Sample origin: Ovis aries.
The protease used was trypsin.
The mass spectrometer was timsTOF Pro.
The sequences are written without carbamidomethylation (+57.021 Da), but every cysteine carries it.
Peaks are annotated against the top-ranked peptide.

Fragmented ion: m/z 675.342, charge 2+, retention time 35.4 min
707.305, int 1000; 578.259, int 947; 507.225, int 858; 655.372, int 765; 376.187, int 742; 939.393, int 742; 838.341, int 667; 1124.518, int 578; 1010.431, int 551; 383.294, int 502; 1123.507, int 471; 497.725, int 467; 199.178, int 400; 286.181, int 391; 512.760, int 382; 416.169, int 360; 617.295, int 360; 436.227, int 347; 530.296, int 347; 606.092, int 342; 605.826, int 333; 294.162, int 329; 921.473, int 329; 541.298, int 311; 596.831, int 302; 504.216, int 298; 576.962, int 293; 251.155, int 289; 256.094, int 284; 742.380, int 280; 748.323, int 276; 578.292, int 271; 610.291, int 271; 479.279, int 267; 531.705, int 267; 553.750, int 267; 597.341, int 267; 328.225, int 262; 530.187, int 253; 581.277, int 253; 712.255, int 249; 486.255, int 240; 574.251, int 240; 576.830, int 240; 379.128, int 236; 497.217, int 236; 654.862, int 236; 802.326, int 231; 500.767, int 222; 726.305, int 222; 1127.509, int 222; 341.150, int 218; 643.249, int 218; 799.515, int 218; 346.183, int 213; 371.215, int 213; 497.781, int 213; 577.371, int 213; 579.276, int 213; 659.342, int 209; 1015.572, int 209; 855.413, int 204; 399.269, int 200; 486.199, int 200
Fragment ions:
y4	376.19
y5 +M	507.23
y6 +A	578.26
y7 +E	707.31
y8 +M	838.34
y9 +T	939.39
y10 +A	1010.43
y11 +L	1123.51
y11-NH3 2+	553.75
y12-NH3 2+	610.29
a2	199.18
y11 iso1	1124.52
Candidate: LLLATMEAMN[Deamidated]GGK 0.90
Calculated monoisotopic mass: 1348.6731 Da
Matched intensity: 34%
Bond coverage: 8 of 12
Taxon: Ovis aries
Precursor neutral mass: 1348.669 Da
Residues whose order the peaks leave open: N10-K13